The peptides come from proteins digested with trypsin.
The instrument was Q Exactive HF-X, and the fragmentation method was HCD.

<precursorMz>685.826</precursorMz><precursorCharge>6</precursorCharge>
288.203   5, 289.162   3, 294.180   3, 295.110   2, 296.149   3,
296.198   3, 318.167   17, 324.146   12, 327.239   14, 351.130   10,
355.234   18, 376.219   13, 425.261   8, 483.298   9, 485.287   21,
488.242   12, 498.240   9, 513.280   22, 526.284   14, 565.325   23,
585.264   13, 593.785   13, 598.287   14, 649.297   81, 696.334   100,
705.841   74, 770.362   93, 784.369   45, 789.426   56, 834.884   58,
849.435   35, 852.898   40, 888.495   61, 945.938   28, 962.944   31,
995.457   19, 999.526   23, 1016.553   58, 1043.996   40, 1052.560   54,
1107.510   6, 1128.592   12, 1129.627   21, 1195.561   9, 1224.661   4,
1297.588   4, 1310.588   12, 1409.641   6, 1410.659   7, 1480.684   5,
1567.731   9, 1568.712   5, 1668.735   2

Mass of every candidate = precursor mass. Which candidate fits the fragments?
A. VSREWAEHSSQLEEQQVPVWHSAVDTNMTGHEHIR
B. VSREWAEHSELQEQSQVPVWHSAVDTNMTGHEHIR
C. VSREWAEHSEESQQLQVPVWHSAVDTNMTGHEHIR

Candidate A, VSREWAEHSSQLEEQQVPVWHSAVDTNMTGHEHIR.

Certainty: confident, 99%
Interpreted peaks: 288.203 = y2 +IR; 425.261 = y3 +H; 849.435 = y7; 1195.561 = y10 +TNM; 598.287 = y10^2; 1310.588 = y11 +D; 1409.641 = y12 +V; 1480.684 = y13 +A; 1567.731 = y14 +S; 784.369 = y14^2; 852.898 = y15^2 +H; 945.938 = y16^2 +W; 1043.996 = y18^2 +PV; 696.334 = y18^3; 995.457 = b8; 498.240 = b8^2; 585.264 = b10^2 +SS; 1297.588 = b11 +Q; 649.297 = b11^2; 1410.659 = b12 +L; 705.841 = b12^2; 770.362 = b13^2 +E; 1668.735 = b14 +E; 834.884 = b14^2; 962.944 = b16^2 +QQ; 296.149 = int WH-CO; 296.198 = int VPV; 324.146 = int WH
Looks chimeric with: AGLLQVYIHTQK/2 at m/z 685.89, with 355.234 = b4; 376.219 = y3; 513.280 = y4; 789.426 = y6; 888.495 = y7; 1016.553 = y8